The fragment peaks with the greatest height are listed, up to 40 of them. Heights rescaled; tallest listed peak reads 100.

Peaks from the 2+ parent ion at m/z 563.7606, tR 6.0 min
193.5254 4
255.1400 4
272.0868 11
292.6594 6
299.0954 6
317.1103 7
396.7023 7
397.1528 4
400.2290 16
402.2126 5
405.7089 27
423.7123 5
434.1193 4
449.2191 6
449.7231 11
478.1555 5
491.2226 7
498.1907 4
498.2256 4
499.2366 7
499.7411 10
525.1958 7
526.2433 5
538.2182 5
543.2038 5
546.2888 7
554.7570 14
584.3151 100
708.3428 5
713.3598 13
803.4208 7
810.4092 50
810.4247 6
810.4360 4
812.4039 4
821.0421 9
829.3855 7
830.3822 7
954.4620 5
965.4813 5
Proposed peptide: GDGSPEPSPRE-(amid)
ID confidence: near certain
Other possibilities: none
Molecular formula: C45H71N15O19
Calculated monoisotopic mass: 1125.5051 Da
Mass error: +1.4 ppm
Matched intensity: 64%
Bond coverage: 6 of 10
Protein: Pro-opiomelanocortin (Pomc, P01193)
Organism: Mus musculus
Order taken from the database: G1-D2, P7-S8, P9-E11
Ions assigned: {"584.3151": "y5", "810.4092": "y7", "405.7089": "y7^2+", "400.2290": "y3", "554.7570": "parent-H2O^2+", "713.3598": "y6", "525.1958": "b6-H2O", "396.7023": "y7-H2O^2+", "317.1103": "b4", "449.2191": "y8^2+", "299.0954": "b4-H2O", "292.6594": "y5^2+", "543.2038": "b6", "954.4620": "y9", "526.2433": "y10-H2O^2+"}

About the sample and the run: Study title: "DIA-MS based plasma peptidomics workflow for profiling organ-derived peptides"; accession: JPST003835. The origin of the sample is Mus musculus. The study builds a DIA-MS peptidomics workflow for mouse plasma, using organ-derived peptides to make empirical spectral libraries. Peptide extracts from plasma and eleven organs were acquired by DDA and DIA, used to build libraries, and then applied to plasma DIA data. Conditions of this sample: material: plasma; extract: endogenous peptide extract. Digestion: none; peptides measured without protease treatment. Mass spectrometer: timsTOF HT.